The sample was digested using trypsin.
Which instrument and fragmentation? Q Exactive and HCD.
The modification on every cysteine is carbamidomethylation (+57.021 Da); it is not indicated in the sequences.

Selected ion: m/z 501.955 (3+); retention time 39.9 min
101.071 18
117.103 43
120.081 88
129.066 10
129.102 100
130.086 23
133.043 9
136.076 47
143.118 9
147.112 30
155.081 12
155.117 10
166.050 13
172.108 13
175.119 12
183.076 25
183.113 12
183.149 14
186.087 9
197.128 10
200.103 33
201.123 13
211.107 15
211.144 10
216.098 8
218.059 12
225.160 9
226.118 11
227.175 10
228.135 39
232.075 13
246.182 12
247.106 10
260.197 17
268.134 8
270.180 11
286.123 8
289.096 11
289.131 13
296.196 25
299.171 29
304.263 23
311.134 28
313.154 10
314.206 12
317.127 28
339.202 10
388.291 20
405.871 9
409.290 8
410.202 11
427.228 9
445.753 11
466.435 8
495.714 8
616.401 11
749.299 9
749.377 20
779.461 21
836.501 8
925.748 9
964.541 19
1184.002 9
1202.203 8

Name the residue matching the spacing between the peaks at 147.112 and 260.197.
The gap amounts to 113.085; the matching residue is leucine or isoleucine (L/I) at residue mass 113.084.

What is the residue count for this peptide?
It has 13 residues.

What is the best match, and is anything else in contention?
VQAQLGQYLDKLK
Posterior probability: 99%

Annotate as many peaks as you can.
147.112,y1
260.197,y2
388.291,y3
616.401,y5
779.461,y6
964.541,y8
228.135,b2
299.171,b3
427.228,b4
129.102,y1-H2O
130.086,y1-NH3
445.753,y7-NH3++
211.107,b2-NH3
410.202,b4-NH3
101.071,imm. Q
136.076,imm. Y

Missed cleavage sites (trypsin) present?
It contains 1, located after K11.

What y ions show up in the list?
y1, y2, y3, y5, y6 and y8.

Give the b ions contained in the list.
b2, b3 and b4.